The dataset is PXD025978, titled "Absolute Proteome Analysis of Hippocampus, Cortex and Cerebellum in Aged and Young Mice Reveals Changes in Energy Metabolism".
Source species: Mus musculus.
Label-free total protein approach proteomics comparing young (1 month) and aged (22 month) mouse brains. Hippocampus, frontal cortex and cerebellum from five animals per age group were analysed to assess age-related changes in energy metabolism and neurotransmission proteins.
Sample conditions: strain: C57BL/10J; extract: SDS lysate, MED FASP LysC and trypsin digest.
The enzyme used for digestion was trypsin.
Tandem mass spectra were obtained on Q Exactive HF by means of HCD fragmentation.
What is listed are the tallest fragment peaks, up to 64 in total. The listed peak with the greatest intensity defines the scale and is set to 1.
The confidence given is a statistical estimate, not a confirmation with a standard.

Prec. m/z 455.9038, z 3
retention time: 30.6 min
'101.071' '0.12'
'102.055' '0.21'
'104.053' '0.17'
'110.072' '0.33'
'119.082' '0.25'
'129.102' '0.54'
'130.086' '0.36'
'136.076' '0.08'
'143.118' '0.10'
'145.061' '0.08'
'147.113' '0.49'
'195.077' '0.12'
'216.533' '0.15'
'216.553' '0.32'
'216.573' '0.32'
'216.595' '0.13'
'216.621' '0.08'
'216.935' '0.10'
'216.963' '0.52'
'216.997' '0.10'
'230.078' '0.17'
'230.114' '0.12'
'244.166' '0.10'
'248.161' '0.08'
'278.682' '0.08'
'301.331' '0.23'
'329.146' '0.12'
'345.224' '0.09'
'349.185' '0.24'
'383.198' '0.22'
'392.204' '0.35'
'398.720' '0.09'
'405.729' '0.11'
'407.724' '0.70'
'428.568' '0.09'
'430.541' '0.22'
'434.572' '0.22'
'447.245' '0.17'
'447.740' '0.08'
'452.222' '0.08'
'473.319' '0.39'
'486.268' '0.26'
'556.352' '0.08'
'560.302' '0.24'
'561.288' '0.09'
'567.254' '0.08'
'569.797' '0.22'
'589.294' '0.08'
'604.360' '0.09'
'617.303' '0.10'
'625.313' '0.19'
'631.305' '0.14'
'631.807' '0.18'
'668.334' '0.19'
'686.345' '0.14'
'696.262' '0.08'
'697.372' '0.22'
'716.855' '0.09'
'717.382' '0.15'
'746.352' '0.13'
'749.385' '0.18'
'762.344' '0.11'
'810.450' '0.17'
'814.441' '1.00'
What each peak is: y1 = 147.113, y4 = 473.319, y6 = 749.385, b4 = 486.268, b5 = 617.303, b6 = 746.352, y1-H2O = 129.102, y1-NH3 = 130.086, y5-CH4SO = 556.352, precursor-CH4SO+++ = 434.572, Imm-E = 102.055, Imm-M = 104.053
Putative IDs:
- LRSEMEM[Oxidation]GLRK, probability 55%
- LRSEM[Oxidation]EMGLRK, probability 40%
Too few site-determining ions to place the modification firmly.
From protein: Hexokinase-1 (Hk1, P17710)
Organism: Mus musculus